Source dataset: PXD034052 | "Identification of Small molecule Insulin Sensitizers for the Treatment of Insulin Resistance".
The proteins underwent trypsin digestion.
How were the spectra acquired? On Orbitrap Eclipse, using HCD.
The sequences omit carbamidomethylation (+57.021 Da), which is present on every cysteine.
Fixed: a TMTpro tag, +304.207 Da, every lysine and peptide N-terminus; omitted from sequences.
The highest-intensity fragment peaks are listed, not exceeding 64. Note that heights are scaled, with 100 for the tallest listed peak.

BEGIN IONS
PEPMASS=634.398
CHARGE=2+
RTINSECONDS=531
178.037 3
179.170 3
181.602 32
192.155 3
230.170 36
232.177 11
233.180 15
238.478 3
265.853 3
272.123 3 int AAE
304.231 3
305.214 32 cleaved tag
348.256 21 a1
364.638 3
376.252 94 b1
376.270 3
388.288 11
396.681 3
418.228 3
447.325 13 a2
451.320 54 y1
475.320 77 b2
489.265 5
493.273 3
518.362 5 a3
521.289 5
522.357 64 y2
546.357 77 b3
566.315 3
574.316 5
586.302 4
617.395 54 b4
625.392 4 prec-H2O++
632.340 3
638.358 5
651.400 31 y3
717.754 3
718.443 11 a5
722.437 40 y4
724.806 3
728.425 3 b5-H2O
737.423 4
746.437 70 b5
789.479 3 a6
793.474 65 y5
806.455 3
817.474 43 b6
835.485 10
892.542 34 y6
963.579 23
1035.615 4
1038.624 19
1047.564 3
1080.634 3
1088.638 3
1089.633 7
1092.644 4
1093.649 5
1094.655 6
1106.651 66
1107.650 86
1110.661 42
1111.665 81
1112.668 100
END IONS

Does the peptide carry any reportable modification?
None.

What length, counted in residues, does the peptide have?
The peptide is 7 residues long.

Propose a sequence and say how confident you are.
- AVAAEAK (confidence 0.99)

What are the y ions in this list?
y1, y2, y3, y4, y5 and y6.

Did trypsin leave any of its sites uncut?
Missed cleavages: none.

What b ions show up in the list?
b1, b2, b3, b4, b5 and b6.